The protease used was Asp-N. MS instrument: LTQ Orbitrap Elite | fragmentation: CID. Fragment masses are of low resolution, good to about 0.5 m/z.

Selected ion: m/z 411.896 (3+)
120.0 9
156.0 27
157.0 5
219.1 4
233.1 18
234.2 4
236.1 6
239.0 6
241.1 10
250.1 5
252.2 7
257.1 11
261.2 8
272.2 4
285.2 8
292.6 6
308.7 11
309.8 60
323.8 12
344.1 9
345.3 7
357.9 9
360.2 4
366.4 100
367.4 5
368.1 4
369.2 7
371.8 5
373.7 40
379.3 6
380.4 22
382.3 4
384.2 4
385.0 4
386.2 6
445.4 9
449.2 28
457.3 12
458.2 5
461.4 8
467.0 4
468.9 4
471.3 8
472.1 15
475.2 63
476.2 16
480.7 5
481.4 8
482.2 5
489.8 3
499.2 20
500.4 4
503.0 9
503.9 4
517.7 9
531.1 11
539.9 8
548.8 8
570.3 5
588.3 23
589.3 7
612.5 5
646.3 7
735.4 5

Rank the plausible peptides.
DRKVFLAFTH - secure, 99%

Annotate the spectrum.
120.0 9 immonium F
156.0 27 y1
157.0 5 ?
219.1 4 ?
233.1 18 ?
234.2 4 ?
236.1 6 ?
239.0 6 y2-H2O
241.1 10 ?
250.1 5 ?
252.2 7 ?
257.1 11 y2
261.2 8 ?
272.2 4 b2
285.2 8 ?
292.6 6 ?
308.7 11 ?
309.8 60 ?
323.8 12 b5 2+
344.1 9 ?
345.3 7 ?
357.9 9 ?
360.2 4 ?
366.4 100 ?
367.4 5 ?
368.1 4 ?
369.2 7 ?
371.8 5 ?
373.7 40 y9 3+
379.3 6 ?
380.4 22 b6 2+
382.3 4 ?
384.2 4 ?
385.0 4 ?
386.2 6 y3-H2O
445.4 9 ?
449.2 28 ?
457.3 12 y4-H2O
458.2 5 ?
461.4 8 ?
467.0 4 ?
468.9 4 ?
471.3 8 ?
472.1 15 ?
475.2 63 y4
476.2 16 y4 isotope
480.7 5 ?
481.4 8 ?
482.2 5 ?
489.8 3 ?
499.2 20 b4
500.4 4 b4 isotope
503.0 9 ?
503.9 4 ?
517.7 9 ?
531.1 11 ?
539.9 8 b9 2+
548.8 8 ?
570.3 5 ?
588.3 23 y5
589.3 7 y5 isotope
612.5 5 ?
646.3 7 b5
735.4 5 y6

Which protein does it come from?
Thiamine-repressible acid phosphatase pho4 (pho4, Q01682), residues 331 to 340 (other genes whose proteins hold it: 1).

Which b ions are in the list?
b2, b4, b5, b6 and b9.

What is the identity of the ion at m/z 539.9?
The ion b9 2+ gives the peak at m/z 539.9; it corresponds to the first 9 residues (DRKVFLAFT), charge 2+.